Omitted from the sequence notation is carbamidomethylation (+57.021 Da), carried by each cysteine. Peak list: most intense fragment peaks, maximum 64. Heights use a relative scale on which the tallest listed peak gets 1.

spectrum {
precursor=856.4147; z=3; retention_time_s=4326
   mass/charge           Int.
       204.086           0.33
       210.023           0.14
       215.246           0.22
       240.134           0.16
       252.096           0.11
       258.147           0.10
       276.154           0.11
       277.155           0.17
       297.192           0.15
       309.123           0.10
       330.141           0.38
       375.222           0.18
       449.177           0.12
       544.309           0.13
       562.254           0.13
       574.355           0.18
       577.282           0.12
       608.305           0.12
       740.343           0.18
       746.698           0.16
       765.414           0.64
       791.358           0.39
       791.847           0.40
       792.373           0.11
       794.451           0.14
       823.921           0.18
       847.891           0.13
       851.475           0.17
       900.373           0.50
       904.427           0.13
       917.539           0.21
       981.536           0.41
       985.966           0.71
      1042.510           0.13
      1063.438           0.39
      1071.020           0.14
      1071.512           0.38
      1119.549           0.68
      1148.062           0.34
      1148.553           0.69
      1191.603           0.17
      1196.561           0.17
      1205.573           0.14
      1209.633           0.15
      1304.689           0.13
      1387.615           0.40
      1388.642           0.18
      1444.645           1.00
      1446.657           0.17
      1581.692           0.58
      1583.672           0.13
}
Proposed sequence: SANGPGLYLIHGPNLYCYSDVEK, probability 0.99
Calculated monoisotopic mass: 2566.2162 Da | Error: +2.4 ppm | Matched intensity: 53% | Cleavages seen: 16 of 22 | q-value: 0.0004 | Protein match: Hemopexin (HPX, P02790) | Position in protein: 419-441 | Precursor neutral mass: 2566.222 Da | Order not fixed by the main ion series: S1-N3, P13-L15, S19-D20, E22-K23
Fragment matches: 1444.645 y12, 985.966 y16++, 1119.549 y19++, 1581.692 y13, 900.373 y7, 1387.615 y11, 1063.438 y8, 791.358 y13++, 330.141 b4, 1148.062 y20++, 740.343 y6, 375.222 y3, 277.155 internal LY, 1196.561 y21-NH3++, 1071.020 y18++, 904.427 y15++, 847.891 y14++, 1042.510 y17++, 544.309 internal PGLYL, 577.282 y5, 276.154 y2, 258.147 y2-H2O

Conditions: Sample species: Homo sapiens. Conditions of this sample: material: depleted plasma; treatment: adalimumab; clinical group: axial spondyloarthritis, responder. Digestion was done with trypsin. Instrument: Q Exactive HF.